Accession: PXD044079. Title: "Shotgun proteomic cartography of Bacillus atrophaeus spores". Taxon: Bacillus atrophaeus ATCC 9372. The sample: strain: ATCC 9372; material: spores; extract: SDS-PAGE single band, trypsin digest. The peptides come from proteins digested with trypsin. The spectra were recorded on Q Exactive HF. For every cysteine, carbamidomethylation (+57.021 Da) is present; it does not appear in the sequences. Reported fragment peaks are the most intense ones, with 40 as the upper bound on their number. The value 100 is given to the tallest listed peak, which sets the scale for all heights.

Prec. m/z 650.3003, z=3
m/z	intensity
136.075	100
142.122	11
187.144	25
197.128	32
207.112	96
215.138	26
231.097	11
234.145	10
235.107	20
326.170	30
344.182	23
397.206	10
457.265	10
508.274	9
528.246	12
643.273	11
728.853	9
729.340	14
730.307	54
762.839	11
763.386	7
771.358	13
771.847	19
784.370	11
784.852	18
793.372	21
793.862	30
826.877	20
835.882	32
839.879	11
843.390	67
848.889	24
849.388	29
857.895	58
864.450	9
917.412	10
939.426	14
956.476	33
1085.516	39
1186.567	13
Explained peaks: immonium Y (136.08) | a2 (207.11) | y15 2+ (857.90) | int. LT-H2O (197.13) | y15-NH3 2+ (849.39) | int. LT (215.14) | int. LT-CO (187.14) | y15-H2O 2+ (848.89) | y14 2+ (793.37) | b2 (235.11) | y14-NH3 2+ (784.85) | y16 2+ (939.43) | y14-H2O 2+ (784.37) | int. PTPT (397.21) | y4 (508.27) | y13 2+ (728.85) | y8 (864.45)
Putative peptide: AYEEVDQVLTGPTPTYK with a calcium ion in place of two protons (+37.947 Da); the site is not settled
ID confidence: tentative
Not ruled out: n/a